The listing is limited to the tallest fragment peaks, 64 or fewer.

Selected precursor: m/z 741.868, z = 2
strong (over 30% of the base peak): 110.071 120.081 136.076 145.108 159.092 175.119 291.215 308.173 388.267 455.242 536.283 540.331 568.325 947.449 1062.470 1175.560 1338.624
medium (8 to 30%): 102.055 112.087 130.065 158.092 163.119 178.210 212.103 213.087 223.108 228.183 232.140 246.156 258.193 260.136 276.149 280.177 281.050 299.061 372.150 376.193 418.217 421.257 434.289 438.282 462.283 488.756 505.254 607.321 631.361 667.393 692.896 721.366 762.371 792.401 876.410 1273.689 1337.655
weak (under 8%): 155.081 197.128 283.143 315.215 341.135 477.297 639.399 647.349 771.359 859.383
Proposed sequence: [iTRAQ4plex]-YIDANAWSWGR
Estimated confidence: near certain
Close rivals: -
Mods: an iTRAQ 4-plex tag on the N-terminus | Calculated monoisotopic mass: 1481.7173 Da | Explained intensity: 48% | From protein: A disintegrin and metallopeptidase domain 30 (Adam30, Q811Q3) | Precursor neutral mass: 1481.721 Da | Residues the ladder does not order: none
Peak annotations:
m/z 112.087: imm. R-17
m/z 136.076: imm. Y
m/z 145.108: tag ion
m/z 158.092: y1-17
m/z 159.092: imm. W
m/z 175.119: y1
m/z 232.140: y2
m/z 280.177: a1
m/z 308.173: b1
m/z 372.150: DANA internal
m/z 418.217: y3
m/z 421.257: b2
m/z 505.254: y4
m/z 536.283: b3
m/z 607.321: b4
m/z 721.366: b5
m/z 762.371: y6
m/z 792.401: b6
m/z 859.383: y7-17
m/z 876.410: y7
m/z 947.449: y8
m/z 1062.470: y9
m/z 1175.560: y10

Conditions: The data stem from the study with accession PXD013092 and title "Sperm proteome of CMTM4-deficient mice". The sample was prepared from Mus musculus. Sample conditions: material: sperm; itraq mix: Cmtm4 knockout and wild type. Protease for the digest: trypsin. Run on Q Exactive.